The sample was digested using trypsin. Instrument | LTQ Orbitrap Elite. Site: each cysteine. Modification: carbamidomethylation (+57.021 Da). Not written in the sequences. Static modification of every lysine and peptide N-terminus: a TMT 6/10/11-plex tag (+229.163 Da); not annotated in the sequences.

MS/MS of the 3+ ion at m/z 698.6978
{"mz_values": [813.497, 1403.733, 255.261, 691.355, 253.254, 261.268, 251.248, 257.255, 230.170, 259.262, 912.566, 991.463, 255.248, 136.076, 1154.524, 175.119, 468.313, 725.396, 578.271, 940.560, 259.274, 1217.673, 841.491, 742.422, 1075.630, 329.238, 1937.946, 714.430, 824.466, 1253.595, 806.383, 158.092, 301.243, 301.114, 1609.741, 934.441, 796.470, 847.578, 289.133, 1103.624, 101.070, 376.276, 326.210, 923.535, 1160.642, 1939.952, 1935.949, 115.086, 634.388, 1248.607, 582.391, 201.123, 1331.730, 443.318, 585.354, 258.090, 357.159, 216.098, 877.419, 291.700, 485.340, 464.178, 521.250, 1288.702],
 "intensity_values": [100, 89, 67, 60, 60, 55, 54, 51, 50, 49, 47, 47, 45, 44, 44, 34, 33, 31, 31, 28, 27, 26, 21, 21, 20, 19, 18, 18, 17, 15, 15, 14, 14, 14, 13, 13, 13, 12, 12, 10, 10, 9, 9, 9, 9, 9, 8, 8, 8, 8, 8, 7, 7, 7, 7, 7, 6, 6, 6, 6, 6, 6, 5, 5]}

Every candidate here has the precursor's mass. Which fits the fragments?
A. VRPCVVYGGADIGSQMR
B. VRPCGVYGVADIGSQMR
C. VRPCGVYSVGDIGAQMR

A, that is, VRPCVVYGGADIGSQMR.

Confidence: 0.99
Fragment assignments:
m/z 175.119: y1
m/z 521.250: y4
m/z 578.271: y5
m/z 691.355: y6
m/z 806.383: y7
m/z 877.419: y8
m/z 934.441: y9
m/z 991.463: y10
m/z 1154.524: y11
m/z 1253.595: y12
m/z 1609.741: y15
m/z 329.238: b1
m/z 485.340: b2
m/z 582.391: b3
m/z 291.700: b3²⁺
m/z 742.422: b4
m/z 841.491: b5
m/z 940.560: b6
m/z 1103.624: b7
m/z 1160.642: b8
m/z 1217.673: b9
m/z 1288.702: b10
m/z 1403.733: b11
m/z 158.092: y1-NH3
m/z 289.133: y2-NH3
m/z 468.313: b2-NH3
m/z 725.396: b4-NH3
m/z 824.466: b5-NH3
m/z 923.535: b6-NH3
m/z 301.243: a1
m/z 714.430: a4
m/z 813.497: a5
m/z 912.566: a6
m/z 1075.630: a7
m/z 216.098: internal SQ
m/z 258.090: internal PC
m/z 301.114: internal GGAD
m/z 357.159: internal PCV
m/z 101.070: imm. Q
m/z 136.076: imm. Y
m/z 230.170: whole tag